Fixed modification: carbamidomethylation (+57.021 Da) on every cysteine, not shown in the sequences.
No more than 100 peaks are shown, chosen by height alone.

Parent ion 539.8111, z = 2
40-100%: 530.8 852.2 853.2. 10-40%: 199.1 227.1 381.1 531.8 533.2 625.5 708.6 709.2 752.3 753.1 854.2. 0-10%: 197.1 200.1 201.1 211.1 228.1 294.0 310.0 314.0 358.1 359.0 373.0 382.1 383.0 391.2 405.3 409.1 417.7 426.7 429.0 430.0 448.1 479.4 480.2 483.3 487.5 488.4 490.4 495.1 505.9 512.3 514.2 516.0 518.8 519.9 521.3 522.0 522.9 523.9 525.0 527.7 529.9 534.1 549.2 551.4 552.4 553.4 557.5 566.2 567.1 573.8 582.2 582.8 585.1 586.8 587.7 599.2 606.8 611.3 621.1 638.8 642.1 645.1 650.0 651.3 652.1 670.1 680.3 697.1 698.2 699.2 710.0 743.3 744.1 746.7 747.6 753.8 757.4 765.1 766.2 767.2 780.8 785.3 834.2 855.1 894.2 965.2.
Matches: {"LLSDLGVSFK": "99%"}
Elemental formula: C50H83N11O15
Share of listed intensity explained: 45%
Cleavages seen: 6 of 9
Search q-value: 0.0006
Interpreted peaks: 852.2 (y8), 530.8 (parent-H2O^2), 853.2 (y8 13C), 227.1 (b2), 199.1 (a2), 381.1 (y3), 698.2 (b7), 429.0 (b4), 699.2 (b7 13C), 294.0 (y2), 480.2 (y4), 382.1 (y3 13C), 314.0 (b3), 680.3 (b7-H2O), 430.0 (b4 13C)

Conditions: Untargeted LC-MS runs of samples labelled Opuntia (prickly pear cactus), in two groups coded E and EndoR that were acquired on different occasions. Digestion of the proteins employed trypsin. Note that fragmentation was by CID. Low-resolution MS/MS; allow 0.5 m/z on fragment masses.